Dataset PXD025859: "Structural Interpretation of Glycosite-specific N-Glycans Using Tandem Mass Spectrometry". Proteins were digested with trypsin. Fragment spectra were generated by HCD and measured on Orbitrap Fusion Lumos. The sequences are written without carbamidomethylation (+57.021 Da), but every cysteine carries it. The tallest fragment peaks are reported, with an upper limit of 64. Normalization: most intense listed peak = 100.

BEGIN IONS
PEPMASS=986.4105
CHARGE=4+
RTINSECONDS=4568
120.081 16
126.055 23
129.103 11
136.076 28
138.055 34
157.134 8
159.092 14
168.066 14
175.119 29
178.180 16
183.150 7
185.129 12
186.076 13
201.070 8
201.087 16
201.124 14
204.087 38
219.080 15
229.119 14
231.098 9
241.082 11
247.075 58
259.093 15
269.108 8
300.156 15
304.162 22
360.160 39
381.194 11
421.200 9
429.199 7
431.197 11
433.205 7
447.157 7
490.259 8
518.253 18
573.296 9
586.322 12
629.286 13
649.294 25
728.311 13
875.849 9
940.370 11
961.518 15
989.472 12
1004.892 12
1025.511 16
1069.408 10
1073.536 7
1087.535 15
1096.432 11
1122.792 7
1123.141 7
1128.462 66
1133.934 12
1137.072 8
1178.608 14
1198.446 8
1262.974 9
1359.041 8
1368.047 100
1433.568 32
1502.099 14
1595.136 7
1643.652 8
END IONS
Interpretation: MDLAEPPWHMPLQ(deam)EEEEEEEEEEEEREEEER
P(correct): 98%
Modified residues: deamidation on Q13 | Backbone bonds with an ion: 19 of 30 | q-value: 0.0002 | Protein: Podocalyxin-like protein 2 (Podxl2, Q8CAE9) | Residues: 144-174 | Precursor neutral mass: 3941.613 Da | Order not shown by the fragments: M1-D2, P11-L12, E19-E28
Annotation: internal-LA-CO = 157.13, W immonium = 159.09, y1 = 175.12, internal-LA = 185.13, internal-AE = 201.09, internal-DL-CO = 201.12, a2 = 219.08, internal-DL = 229.12, internal-Q(deam)E-CO = 231.10, internal-Q(deam)E-H2O = 241.08, b2 = 247.08, internal-Q(deam)E = 259.09, internal-HM = 269.11, internal-DLA = 300.16, y2 = 304.16, b3 = 360.16, internal-PPW = 381.19, internal-PWH = 421.20, internal-DLAE = 429.20, b4 = 431.20, y3 = 433.21, internal-PPWH = 518.25, internal-PPWHM = 649.29, y13++ = 875.85, y14++ = 940.37, y15++ = 1004.89, y16++ = 1069.41, y26+++ = 1128.46, y17++ = 1133.93, y18++ = 1198.45, y19++ = 1262.97, y21-H2O++ = 1359.04, y21++ = 1368.05, y22++ = 1433.57, y23++ = 1502.10, y24++ = 1595.14, y25++ = 1643.65